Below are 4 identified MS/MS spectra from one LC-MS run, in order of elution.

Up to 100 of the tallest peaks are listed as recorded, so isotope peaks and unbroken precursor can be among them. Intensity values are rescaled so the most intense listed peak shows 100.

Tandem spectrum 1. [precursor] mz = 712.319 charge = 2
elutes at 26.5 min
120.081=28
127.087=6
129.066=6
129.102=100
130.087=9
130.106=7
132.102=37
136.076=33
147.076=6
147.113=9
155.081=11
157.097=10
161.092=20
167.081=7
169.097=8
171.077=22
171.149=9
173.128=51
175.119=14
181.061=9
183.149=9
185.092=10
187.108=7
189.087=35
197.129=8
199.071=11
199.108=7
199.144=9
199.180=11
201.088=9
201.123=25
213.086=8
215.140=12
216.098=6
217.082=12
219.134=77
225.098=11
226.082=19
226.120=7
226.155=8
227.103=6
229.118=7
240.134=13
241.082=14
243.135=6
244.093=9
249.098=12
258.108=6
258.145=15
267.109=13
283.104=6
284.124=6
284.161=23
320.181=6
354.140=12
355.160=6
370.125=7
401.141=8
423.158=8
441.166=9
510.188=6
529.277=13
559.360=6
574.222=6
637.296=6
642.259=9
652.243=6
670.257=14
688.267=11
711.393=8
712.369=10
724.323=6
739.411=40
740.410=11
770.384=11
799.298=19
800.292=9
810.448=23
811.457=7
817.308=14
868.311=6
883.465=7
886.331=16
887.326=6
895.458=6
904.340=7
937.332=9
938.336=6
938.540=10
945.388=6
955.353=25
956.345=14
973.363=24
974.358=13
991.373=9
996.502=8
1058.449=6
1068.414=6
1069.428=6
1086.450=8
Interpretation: ENGYSHESSLTSL
Estimated probability: 99%
Formula: C59H90N16O25 | Order taken from the database: E1-N2, G3-H6
Assignments:
| m/z | ion |
|---|---|
| 132.102 | y1 |
| 136.076 | imm(Y) |
| 201.123 | y2-18 |
| 216.098 | a2 |
| 219.134 | y2 |
| 226.082 | b2-18 |
| 244.093 | b2 |
| 283.104 | b3-18 |
| 320.181 | y3 |
| 354.140 | internal SHE |
| 670.257 | b6-18 |
| 688.267 | b6 |
| 799.298 | b7-18 |
| 817.308 | b7 |
| 886.331 | b8-18 |
| 904.340 | b8 |
| 973.363 | b9-18 |
| 974.358 | b9-18 13C |
| 991.373 | b9 |
| 1086.450 | b10-18 |

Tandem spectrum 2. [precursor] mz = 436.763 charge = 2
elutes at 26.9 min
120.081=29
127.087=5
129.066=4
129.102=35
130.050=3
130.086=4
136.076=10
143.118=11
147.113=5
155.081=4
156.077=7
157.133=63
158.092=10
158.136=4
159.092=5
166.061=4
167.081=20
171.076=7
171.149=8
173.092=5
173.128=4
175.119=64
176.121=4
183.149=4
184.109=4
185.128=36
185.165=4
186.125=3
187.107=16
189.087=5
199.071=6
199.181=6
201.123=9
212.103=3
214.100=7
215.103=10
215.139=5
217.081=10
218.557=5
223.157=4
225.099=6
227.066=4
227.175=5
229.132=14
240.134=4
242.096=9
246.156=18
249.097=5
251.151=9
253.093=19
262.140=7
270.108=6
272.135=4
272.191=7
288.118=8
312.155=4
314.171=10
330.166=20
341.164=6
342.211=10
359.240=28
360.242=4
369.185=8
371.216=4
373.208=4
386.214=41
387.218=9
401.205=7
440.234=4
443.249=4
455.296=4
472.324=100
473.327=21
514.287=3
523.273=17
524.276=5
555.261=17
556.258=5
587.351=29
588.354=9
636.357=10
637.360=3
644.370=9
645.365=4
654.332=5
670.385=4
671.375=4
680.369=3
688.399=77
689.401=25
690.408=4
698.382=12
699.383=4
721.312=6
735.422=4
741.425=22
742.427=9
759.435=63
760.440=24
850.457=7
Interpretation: IATDLLAR
Estimated probability: 99%
Formula: C38H69N11O12 | Order taken from the database: none
Assignments:
| m/z | ion |
|---|---|
| 155.081 | internal AT-18 |
| 157.133 | a2 |
| 158.092 | y1-17 |
| 158.136 | a2 13C |
| 173.092 | internal AT |
| 175.119 | y1 |
| 176.121 | y1 13C |
| 185.128 | b2 |
| 189.087 | internal TD-28 |
| 199.071 | internal TD-18 |
| 199.181 | internal LL-28 |
| 217.081 | internal TD |
| 227.175 | internal LL |
| 229.132 | y2-17 |
| 246.156 | y2 |
| 270.108 | internal ATD-18 |
| 288.118 | internal ATD |
| 312.155 | internal TDL-18 |
| 330.166 | internal TDL |
| 342.211 | y3-17 |
| 359.240 | y3 |
| 360.242 | y3 13C |
| 371.216 | y7-18^2 |
| 373.208 | a4 |
| 401.205 | b4 |
| 443.249 | internal TDLL |
| 455.296 | y4-17 |
| 472.324 | y4 |
| 473.327 | y4 13C |
| 514.287 | b5 |
| 587.351 | y5 |
| 588.354 | y5 13C |
| 670.385 | y6-18 |
| 671.375 | y6-17 |
| 688.399 | y6 |
| 689.401 | y6 13C |
| 690.408 | y6 13C2 |
| 741.425 | y7-18 |
| 742.427 | y7-18 13C |
| 759.435 | y7 |
| 760.440 | y7 13C |

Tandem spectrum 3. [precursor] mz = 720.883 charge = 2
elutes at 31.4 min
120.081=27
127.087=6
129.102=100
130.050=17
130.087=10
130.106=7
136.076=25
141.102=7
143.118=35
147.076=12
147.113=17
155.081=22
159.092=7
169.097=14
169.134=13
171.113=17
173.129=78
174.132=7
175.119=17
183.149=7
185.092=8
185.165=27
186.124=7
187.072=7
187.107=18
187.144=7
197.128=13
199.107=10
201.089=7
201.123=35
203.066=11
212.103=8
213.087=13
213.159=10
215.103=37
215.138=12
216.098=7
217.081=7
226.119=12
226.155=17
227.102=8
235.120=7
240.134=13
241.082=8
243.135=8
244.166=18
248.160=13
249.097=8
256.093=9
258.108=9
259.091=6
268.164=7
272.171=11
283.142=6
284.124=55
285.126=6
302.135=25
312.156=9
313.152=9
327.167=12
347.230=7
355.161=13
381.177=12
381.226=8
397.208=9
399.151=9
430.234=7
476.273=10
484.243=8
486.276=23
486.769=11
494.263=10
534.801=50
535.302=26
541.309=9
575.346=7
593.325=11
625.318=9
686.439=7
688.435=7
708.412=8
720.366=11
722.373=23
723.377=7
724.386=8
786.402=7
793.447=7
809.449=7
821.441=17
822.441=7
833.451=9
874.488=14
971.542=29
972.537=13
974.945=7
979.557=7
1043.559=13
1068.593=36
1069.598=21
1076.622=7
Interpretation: VDSAPPGELVEVTK
Estimated probability: 99%
Formula: C63H105N15O23 | Protein: F-actin-capping protein subunit alpha (AA0117_g6690, A0A177D7Z3) | Order taken from the database: V1-D2, G7-L9
Assignments:
| m/z | ion |
|---|---|
| 129.102 | y1-18 |
| 130.087 | y1-17 |
| 130.106 | y1-18 13C |
| 147.113 | y1 |
| 187.107 | a2 |
| 215.103 | b2 |
| 248.160 | y2 |
| 284.124 | b3-18 |
| 285.126 | b3-18 13C |
| 302.135 | b3 |
| 347.230 | y3 |
| 355.161 | b4-18 |
| 381.177 | internal PPGE |
| 397.208 | internal PGEL |
| 476.273 | y4 |
| 486.276 | y9^2 |
| 494.263 | internal PPGEL |
| 534.801 | y10^2 |
| 535.302 | y10^2 13C |
| 575.346 | y5 |
| 625.318 | internal PGELVE |
| 874.488 | y8 |
| 971.542 | y9 |
| 972.537 | y9 13C |
| 1068.593 | y10 |
| 1069.598 | y10 13C |

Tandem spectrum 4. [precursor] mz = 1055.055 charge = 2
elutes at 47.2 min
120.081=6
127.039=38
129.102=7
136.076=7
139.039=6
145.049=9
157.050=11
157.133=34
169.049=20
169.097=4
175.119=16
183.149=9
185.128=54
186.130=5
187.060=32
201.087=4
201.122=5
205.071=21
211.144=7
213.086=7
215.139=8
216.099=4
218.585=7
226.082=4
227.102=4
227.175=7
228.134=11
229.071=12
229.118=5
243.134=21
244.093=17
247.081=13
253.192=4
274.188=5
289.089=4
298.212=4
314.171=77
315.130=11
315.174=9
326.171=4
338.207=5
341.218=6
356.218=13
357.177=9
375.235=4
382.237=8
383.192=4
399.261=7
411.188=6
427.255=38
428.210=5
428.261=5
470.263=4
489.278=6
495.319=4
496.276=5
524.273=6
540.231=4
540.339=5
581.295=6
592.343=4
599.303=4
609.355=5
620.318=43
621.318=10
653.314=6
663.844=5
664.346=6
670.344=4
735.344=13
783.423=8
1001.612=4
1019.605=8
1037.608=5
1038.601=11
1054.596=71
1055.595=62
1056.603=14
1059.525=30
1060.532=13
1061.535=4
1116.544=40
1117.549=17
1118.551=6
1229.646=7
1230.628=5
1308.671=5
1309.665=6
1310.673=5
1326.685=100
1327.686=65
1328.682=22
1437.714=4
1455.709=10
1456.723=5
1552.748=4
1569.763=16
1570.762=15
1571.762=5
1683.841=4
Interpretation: AIELLNEPLGPNLDMNTVR
Estimated probability: 99%
Formula: C91H153N25O30S | Protein: glucan 1,3-beta-glucosidase (AA0117_g8898, A0A177DD91) | Order taken from the database: A1-I2, N6-E7, P8-L9, P11-L13
Assignments:
| m/z | ion |
|---|---|
| 157.133 | a2 |
| 175.119 | y1 |
| 183.149 | internal PL-28 |
| 185.128 | b2 |
| 186.130 | b2 13C |
| 201.122 | internal TV |
| 211.144 | internal PL |
| 215.139 | internal IE-28 |
| 216.099 | internal NT |
| 226.082 | internal NE-18 |
| 227.102 | internal EP |
| 227.175 | internal LL |
| 228.134 | internal LN |
| 229.118 | internal LD |
| 243.134 | internal IE |
| 244.093 | internal NE |
| 274.188 | y2 |
| 314.171 | b3 |
| 315.174 | b3 13C |
| 338.207 | internal IEL-18 |
| 341.218 | internal LLN |
| 356.218 | internal IEL |
| 357.177 | internal LNE |
| 375.235 | y3 |
| 399.261 | a4 |
| 427.255 | b4 |
| 428.261 | b4 13C |
| 470.263 | internal ELLN |
| 489.278 | y4 |
| 540.339 | b5 |
| 592.343 | internal PLGPNL |
| 620.318 | y5 |
| 621.318 | y5 13C |
| 663.844 | y12^2 |
| 664.346 | y12^2 13C |
| 735.344 | y6 |
| 783.423 | b7 |
| 1059.525 | y9 |
| 1060.532 | y9 13C |
| 1061.535 | y9 13C2 |
| 1116.544 | y10 |
| 1117.549 | y10 13C |
| 1118.551 | y10 13C2 |
| 1308.671 | y12-18 |
| 1309.665 | y12-17 |
| 1310.673 | y12-17 13C |
| 1326.685 | y12 |
| 1327.686 | y12 13C |
| 1328.682 | y12 13C2 |
| 1437.714 | y13-18 |
| 1552.748 | y14-17 |
| 1569.763 | y14 |
| 1570.762 | y14 13C |
| 1571.762 | y14 13C2 |

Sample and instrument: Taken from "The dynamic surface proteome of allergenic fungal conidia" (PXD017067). Sample details: organism: Alternaria alternata; material: resting conidia. Digestion protease: trypsin. Recorded on Q Exactive.